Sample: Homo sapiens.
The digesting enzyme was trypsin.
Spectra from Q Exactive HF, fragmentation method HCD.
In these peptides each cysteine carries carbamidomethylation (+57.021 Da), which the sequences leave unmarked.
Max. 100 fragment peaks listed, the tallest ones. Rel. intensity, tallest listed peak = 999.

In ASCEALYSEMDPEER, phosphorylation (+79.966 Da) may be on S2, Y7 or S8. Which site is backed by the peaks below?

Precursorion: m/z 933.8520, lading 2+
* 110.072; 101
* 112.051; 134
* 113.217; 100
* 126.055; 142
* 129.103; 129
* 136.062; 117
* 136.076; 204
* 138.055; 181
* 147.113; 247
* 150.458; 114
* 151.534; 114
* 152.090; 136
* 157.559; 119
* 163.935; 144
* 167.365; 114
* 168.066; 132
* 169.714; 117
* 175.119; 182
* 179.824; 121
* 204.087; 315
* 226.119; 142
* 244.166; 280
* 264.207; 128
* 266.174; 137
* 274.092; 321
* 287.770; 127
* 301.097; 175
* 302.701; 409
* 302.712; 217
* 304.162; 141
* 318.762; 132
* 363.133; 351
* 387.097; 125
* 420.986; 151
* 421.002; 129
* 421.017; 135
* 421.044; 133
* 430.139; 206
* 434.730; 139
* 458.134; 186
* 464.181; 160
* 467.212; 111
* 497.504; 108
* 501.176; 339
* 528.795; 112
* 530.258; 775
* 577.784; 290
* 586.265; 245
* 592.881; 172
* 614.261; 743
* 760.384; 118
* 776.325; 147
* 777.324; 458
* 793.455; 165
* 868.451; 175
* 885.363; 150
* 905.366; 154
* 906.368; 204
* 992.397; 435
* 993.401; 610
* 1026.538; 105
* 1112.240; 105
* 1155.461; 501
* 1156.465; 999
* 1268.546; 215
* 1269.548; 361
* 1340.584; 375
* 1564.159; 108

y9 at 1155.461 and y10 at 1268.546 will fit S2 but will not fit Y7. The signal assigned to y8 at 992.397, y9 at 1155.461 and y10 at 1268.546 is compatible with S2 and not with S8. The site is S2, that is, AS[Phospho]CEALYSEMDPEER.

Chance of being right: 0.99
Marked peaks: y1 +R 175.119, y2 +E 304.162, y4 +PE 530.258, y6 +MD 776.325, y7 +E 905.366, y8 +S 992.397, y9 +Y 1155.461, y10 +L 1268.546, b3-H3PO4 301.097, b4-H3PO4 430.139, b5-H3PO4 501.176, b6-H3PO4 614.261, b7-H3PO4 777.324, b9-H3PO4 993.401, imm(Y) 136.076